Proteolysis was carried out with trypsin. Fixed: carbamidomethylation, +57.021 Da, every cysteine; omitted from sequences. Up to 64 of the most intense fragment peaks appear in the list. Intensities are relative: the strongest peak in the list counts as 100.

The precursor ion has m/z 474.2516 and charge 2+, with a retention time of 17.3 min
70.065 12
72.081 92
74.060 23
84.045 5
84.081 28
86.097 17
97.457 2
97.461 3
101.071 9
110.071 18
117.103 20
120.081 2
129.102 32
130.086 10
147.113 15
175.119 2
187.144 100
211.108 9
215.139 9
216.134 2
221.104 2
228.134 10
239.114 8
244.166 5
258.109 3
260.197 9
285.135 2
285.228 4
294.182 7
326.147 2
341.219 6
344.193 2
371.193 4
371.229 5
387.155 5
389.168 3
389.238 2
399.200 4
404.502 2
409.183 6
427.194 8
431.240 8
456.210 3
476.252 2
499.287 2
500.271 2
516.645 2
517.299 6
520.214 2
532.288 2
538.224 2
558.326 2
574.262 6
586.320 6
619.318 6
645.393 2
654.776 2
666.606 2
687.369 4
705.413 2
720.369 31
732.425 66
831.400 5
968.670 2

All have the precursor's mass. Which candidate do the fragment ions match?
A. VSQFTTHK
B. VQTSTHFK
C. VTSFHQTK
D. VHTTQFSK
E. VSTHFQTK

Answer: B, VQTSTHFK. Number of matched b and y ions: 1 for A, 7 for B, 1 for C, 1 for D and 1 for E.

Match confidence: 0.99
Assigned peaks: [(72.08, "V immonium"), (129.10, "y(1)-H2O"), (720.37, "y(6)"), (84.08, "K-NH3 immonium"), (74.06, "T immonium"), (110.07, "H immonium"), (147.11, "y(1)"), (130.09, "y(1)-NH3"), (228.13, "b(2)"), (211.11, "b(2)-NH3"), (101.07, "Q immonium"), (431.24, "y(3)"), (427.19, "TSTH internal"), (294.18, "y(2)"), (619.32, "y(5)"), (831.40, "y(7)-NH3"), (84.05, "Q-NH3 immonium"), (120.08, "F immonium"), (326.15, "STH internal"), (532.29, "y(4)")]
Probably co-isolated: TISKQELK [z=2] - b(2) 215.14, y(2) 260.20, y(3) 389.24, y(4) 517.30, b(5) 558.33, y(5) 645.39, b(6) 687.37, y(6) 732.43